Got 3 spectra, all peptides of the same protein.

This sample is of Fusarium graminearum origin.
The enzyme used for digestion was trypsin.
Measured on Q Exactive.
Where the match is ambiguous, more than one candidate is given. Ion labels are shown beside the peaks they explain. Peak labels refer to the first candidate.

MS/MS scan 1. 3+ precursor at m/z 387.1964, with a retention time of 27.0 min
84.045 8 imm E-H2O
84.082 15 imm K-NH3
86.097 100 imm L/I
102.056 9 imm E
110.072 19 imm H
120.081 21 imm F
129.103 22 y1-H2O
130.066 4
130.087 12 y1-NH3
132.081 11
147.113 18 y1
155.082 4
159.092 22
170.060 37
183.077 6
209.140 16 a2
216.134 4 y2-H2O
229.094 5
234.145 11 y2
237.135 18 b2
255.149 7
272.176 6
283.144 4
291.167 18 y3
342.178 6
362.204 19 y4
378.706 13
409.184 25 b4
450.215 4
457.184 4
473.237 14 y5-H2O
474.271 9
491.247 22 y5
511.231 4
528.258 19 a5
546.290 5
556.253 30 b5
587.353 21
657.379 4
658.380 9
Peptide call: HVGDFIEAGSK
Confidence: confident, 99%

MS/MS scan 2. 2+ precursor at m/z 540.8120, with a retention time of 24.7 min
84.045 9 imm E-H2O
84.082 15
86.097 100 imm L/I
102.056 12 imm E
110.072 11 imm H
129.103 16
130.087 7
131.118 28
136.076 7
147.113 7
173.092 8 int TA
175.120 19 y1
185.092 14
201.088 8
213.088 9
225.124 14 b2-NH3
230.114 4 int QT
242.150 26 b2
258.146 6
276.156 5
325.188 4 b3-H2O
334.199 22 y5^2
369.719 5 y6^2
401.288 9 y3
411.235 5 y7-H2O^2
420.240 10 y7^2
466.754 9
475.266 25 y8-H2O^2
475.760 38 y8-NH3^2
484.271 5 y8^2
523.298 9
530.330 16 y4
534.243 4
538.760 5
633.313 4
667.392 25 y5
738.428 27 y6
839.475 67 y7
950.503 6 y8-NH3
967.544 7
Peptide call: IQTAHELLR
Confidence: confident, 99%

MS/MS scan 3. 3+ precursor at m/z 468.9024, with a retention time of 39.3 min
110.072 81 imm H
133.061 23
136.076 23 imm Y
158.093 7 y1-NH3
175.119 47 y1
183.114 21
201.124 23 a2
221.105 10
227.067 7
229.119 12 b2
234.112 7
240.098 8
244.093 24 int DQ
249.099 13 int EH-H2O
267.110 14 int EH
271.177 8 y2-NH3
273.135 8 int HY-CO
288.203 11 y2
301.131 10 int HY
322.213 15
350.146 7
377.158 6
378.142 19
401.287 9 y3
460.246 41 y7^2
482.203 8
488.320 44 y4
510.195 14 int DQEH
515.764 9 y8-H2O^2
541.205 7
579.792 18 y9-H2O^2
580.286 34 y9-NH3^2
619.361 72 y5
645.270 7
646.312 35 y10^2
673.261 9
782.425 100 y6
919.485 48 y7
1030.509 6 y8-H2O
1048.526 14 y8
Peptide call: LDQEHYMSLIR
Confidence: confident, 99%

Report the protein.
Uncharacterized protein (FUG_LOCUS122077, A0A4U9F712, Gibberella zeae).

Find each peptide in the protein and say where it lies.
LDQEHYMSLIR (146-156), IQTAHELLR (286-294), HVGDFIEAGSK (356-366).

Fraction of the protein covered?
They cover 31 of 392 residues (8%).